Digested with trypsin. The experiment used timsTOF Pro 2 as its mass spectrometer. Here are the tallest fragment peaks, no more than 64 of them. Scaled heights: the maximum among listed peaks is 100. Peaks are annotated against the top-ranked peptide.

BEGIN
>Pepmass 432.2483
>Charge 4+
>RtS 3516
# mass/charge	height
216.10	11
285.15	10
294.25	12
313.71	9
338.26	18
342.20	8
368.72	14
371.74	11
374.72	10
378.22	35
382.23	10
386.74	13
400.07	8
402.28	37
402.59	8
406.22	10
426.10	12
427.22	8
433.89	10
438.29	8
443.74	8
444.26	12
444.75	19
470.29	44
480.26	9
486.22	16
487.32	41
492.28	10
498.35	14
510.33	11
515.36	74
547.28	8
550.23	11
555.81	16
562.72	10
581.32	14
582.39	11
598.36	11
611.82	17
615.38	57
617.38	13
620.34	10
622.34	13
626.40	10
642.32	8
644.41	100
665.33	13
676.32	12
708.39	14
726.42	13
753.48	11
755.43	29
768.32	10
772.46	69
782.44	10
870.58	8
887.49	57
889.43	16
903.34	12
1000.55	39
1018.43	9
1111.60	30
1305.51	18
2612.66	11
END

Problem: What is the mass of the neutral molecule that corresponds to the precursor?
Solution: The calculation (m/z − 1.00728) × 4 returns 1724.964 Da.

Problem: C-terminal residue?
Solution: That is arginine (R).

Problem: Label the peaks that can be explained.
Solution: 644.41: y5; 515.36: y4; 772.46: y6; 887.49: y7; 470.29: b4; 402.28: y3; 378.22: y6-NH3^2; 1111.60: y9-NH3; 755.43: y6-NH3; 555.81: y9-H2O^2; 486.22: internal-LDQE; 708.39: b6-H2O; 581.32: b5-NH3; 726.42: b6; 386.74: y6^2; 444.26: y7^2; 598.36: b5; 492.28: y8-NH3^2; 620.34: y10-NH3^2; 626.40: y5-H2O; 313.71: y5-H2O^2; 342.20: internal-LLD

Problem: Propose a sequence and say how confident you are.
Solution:
#1 KLLDQQLDQELVKR	99%

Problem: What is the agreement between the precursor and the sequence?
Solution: Using the theoretical m/z of 432.2519, one obtains an error of -8.3 ppm.

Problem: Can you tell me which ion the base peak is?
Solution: m/z 644.41 = y5; the last 5 residues (ELVKR), charge 1+.